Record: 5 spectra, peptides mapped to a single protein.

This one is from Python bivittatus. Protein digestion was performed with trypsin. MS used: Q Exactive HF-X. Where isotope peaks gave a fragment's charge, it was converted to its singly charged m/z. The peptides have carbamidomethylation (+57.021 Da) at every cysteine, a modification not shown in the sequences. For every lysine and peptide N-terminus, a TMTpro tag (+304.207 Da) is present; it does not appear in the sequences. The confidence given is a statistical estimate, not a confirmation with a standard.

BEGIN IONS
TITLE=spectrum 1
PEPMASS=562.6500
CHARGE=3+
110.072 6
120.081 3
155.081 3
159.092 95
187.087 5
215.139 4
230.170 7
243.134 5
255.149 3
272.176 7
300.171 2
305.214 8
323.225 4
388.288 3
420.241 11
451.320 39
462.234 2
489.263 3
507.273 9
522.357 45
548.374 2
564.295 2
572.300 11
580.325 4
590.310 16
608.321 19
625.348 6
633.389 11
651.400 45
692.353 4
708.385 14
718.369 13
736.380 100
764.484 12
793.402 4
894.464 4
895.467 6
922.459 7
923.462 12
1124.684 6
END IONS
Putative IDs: {"DSTQWLEAK": 0.99}
Marked peaks: 451.320 y1+, 522.357 y2+, 651.400 y3+, 764.484 y4+, 420.241 b1+, 507.273 b2+, 608.321 b3+, 736.380 b4+, 922.459 b5+, 633.389 y3-H2O+, 489.263 b2-H2O+, 590.310 b3-H2O+, 718.369 b4-H2O+, 580.325 a3+, 708.385 a4+, 894.464 a5+, 215.139 internal LE-CO, 243.134 internal LE, 272.176 internal WL-CO, 300.171 internal WL, 159.092 W immonium, 305.214 intact tag

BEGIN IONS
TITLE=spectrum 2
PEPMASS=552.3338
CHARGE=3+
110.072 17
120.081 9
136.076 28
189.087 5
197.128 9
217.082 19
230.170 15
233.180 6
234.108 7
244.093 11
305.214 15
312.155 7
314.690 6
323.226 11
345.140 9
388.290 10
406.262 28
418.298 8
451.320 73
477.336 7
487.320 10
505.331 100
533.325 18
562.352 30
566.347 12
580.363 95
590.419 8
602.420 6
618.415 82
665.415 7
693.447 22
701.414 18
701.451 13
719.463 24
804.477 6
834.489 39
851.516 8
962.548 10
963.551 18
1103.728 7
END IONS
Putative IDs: {"TVITDQIEK": 0.99}
Marked peaks: 451.320 y1+, 580.363 y2+, 693.447 y3+, 406.262 b1+, 505.331 b2+, 618.415 b3+, 719.463 b4+, 834.489 b5+, 962.548 b6+, 562.352 y2-H2O+, 804.477 y4-NH3+, 487.320 b2-H2O+, 701.451 b4-H2O+, 477.336 a2+, 590.419 a3+, 189.087 internal TD-CO, 217.082 internal TD, 244.093 internal DQ, 345.140 internal TDQ, 305.214 intact tag

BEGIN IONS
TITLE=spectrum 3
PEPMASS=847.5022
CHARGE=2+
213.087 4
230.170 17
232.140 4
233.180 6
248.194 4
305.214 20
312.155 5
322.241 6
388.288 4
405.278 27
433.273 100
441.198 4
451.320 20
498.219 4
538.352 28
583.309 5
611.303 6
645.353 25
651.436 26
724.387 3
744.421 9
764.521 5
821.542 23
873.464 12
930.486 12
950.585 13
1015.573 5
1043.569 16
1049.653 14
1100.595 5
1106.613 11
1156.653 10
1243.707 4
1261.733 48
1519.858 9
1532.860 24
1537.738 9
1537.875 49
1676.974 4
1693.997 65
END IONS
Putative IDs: {"QPDVEGILSK": 0.99}
Marked peaks: 451.320 y1+, 538.352 y2+, 651.436 y3+, 764.521 y4+, 821.542 y5+, 950.585 y6+, 1049.653 y7+, 1261.733 y9+, 433.273 b1+, 645.353 b3+, 744.421 b4+, 873.464 b5+, 930.486 b6+, 1043.569 b7+, 1156.653 b8+, 405.278 a1+, 1015.573 a7+, 1693.997 precursor+, 213.087 internal PD, 312.155 internal PDV, 441.198 internal PDVE, 498.219 internal PDVEG, 611.303 internal PDVEGI, 305.214 intact tag

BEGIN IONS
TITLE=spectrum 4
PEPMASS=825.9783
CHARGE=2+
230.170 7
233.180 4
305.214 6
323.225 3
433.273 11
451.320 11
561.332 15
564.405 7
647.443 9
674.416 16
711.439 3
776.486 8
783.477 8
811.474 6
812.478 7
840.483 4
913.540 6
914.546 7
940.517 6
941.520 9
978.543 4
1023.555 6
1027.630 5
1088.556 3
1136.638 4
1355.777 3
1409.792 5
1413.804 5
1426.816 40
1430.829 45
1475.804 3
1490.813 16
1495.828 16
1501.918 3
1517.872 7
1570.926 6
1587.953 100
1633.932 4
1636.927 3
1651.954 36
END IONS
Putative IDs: {"QQLHEM[Oxidation]LK": 0.99}
Marked peaks: 451.320 y1+, 564.405 y2+, 711.439 y3+, 840.483 y4+, 433.273 b1+, 561.332 b2+, 674.416 b3+, 811.474 b4+, 940.517 b5+, 647.443 y3-CH4SO+, 776.486 y4-CH4SO+, 913.540 y5-CH4SO+, 1023.555 b6-CH4SO+, 1136.638 b7-CH4SO+, 783.477 a4+, 305.214 intact tag, 914.546 y5-CH4SO+ 13C

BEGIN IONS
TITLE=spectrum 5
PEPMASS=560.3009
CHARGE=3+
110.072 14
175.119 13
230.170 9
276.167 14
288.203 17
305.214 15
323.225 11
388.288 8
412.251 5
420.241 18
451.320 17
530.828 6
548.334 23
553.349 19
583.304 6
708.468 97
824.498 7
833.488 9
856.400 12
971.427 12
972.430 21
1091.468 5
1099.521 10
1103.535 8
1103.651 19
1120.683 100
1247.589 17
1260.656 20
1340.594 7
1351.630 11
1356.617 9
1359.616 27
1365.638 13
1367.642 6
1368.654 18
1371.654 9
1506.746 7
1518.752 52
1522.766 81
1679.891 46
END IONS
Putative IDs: {"DYSADDTRK": 0.99}
Marked peaks: 451.320 y1+, 708.468 y3+, 412.251 y4++, 420.241 b1+, 583.304 b2+, 856.400 b5+, 971.427 b6+, 305.214 intact tag

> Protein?
Dystrophin-like (LOC103067867, A0A9F2R3D7).

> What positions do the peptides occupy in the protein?
QPDVEGILSK (391-400), TVITDQIEK (552-560), QQLHEMLK (577-584), DSTQWLEAK (585-593), DYSADDTRK (654-662).

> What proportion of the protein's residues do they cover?
Covered residues: 45/680 (7%).